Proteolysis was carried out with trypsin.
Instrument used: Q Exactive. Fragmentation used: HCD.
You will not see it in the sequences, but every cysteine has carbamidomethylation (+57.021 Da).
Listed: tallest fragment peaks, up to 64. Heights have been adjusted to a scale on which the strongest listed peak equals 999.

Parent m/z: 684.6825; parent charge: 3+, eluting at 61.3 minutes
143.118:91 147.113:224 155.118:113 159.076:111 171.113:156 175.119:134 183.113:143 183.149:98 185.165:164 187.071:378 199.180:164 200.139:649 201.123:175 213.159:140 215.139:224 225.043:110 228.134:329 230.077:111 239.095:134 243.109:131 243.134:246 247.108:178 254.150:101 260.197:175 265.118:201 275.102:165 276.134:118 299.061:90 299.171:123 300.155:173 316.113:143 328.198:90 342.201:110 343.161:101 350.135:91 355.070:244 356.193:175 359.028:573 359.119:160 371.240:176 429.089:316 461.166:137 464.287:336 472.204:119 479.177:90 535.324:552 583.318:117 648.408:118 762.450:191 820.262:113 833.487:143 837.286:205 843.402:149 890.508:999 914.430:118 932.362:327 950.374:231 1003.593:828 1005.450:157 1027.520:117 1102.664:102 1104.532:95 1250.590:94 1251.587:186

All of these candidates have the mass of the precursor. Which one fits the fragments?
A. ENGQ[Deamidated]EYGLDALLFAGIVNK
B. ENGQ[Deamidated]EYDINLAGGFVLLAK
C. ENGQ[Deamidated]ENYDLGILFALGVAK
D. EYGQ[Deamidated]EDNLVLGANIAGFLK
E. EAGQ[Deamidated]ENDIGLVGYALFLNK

Chosen: D (EYGQ[Deamidated]EDNLVLGANIAGFLK).

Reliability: 98%
Fragment matches: int(LG-CO) = 143.118, y1 = 147.113, int(GQ[Deamidated]-CO) = 159.076, int(LG) = 171.113, int(LV-CO) = 185.165, int(GQ[Deamidated]) = 187.071, int(NL-CO) = 200.139, int(LV) = 213.159, int(NL) = 228.134, int(DN) = 230.077, int(GAN) = 243.109, y2 = 260.197, a2 = 265.118, b2-H2O = 275.102, int(AGF) = 276.134, int(ANI) = 299.171, int(GQ[Deamidated]E) = 316.113, int(DNL) = 343.161, b3 = 350.135, int(LGAN) = 356.193, int(EDN) = 359.119, b4-H2O = 461.166, y4 = 464.287, int(EDNL) = 472.204, b4 = 479.177, y5 = 535.324, y6 = 648.408, y7 = 762.450, b7-NH3 = 820.262, y8 = 833.487, b7 = 837.286, y9 = 890.508, b8-H2O = 932.362, b8 = 950.374, y10 = 1003.593, y11 = 1102.664